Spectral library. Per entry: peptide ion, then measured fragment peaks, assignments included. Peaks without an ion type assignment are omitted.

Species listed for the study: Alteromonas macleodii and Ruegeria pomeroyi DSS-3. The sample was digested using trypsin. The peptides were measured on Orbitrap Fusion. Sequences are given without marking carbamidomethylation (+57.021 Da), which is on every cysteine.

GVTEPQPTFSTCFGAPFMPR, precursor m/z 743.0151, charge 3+
157.097	11	b2
171.113	4	internal PT-CO
175.119	12	y1
181.097	7	internal PT-H2O
198.123	6	internal PQ-CO
199.107	6	internal PT
205.097	6	internal FG
213.087	8	internal TE-H2O
217.133	10	internal PF-CO
226.118	36	internal PQ
231.097	11	internal TE
240.134	24	b3-H2O
245.128	12	internal PF
255.145	17	y2-NH3
258.144	15	b3
272.171	23	y2
324.170	26	y5²⁺
328.166	7	internal PTF-H2O
346.175	4	internal PTF
365.128	6	internal CFG
369.176	17	b4-H2O
386.185	4	y3-NH3
387.188	9	b4
403.212	12	y3
424.218	4	internal PQPT
550.281	17	y4
612.297	9	b6
647.332	100	y5
718.370	12	y6
775.390	58	y7
922.459	31	y8
1082.489	13	y9
1183.534	5	y10
1270.568	8	y11
1417.636	4	y12
1615.741	8	y14
1616.743	9	y14 iso1
Confidence in the match: 99%

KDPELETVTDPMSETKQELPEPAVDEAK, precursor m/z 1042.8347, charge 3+
213.087	4	internal DP
218.149	16	y2
226.118	13	b2-H2O
227.102	32	b2-NH3
230.149	9	internal TK
244.129	23	b2
329.181	12	y3-H2O
340.185	17	internal PEL
342.129	13	internal DPE
347.193	5	y3
383.191	12	internal PAVD
395.192	9	internal PEPA
455.212	4	internal DPEL
462.218	23	y4
469.228	13	y9-H2O²⁺
470.228	17	b4
561.289	9	y5
583.304	13	b5
669.342	4	internal PELETV
712.348	14	b6
727.374	4	y13²⁺
729.375	54	y7
912.462	12	b8
955.471	100	y9
991.480	4	y18-NH3²⁺
999.978	24	y18²⁺
1000.485	36	y18²⁺ iso1
1013.514	8	b9
1029.981	5	b18²⁺
1068.553	20	y10
1108.026	4	y20²⁺
1128.539	40	b10
1179.590	8	y11-H2O
1197.600	18	y11
1208.086	9	y22²⁺
1208.598	15	y22²⁺ iso1
1272.610	12	y23²⁺
1308.635	15	y12-NH3
1325.656	14	y12
1356.631	4	b12
1572.720	7	b14
1673.764	8	b15
1929.917	4	b17
Confidence in the match: 99%

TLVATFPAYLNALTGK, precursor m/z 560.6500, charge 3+
158.093	5	internal NA-CO
169.097	17	internal PA
171.113	12	internal VA
173.092	4	internal AT
185.164	5	internal LV-CO
186.088	6	internal NA
186.123	5	y2-H2O
187.144	100	a2
204.134	15	y2
213.159	5	internal LV
215.139	48	b2
228.134	9	internal LN
249.160	10	internal YL-CO
254.150	20	internal VAT-H2O
272.160	11	internal VAT
277.154	5	internal YL
299.171	17	internal LNA
305.182	35	y3
314.207	10	b3
332.160	16	internal PAY
367.235	6	b4-H2O
385.244	6	b4
391.197	4	internal YLN
400.218	4	internal NALT
418.266	13	y4
445.245	6	internal PAYL
462.233	4	internal AYLN
468.283	12	b5-H2O
486.292	4	b5
489.303	17	y5
524.297	16	y10²⁺
586.318	7	y6-NH3
603.346	46	y6
615.350	18	b6-H2O
630.320	5	internal PAYLNA
633.362	10	b6
716.429	31	y7
783.436	5	b8-H2O
879.494	30	y8
950.532	14	y9
1030.566	4	y10-NH3
1047.584	27	y10
Confidence in the match: 99%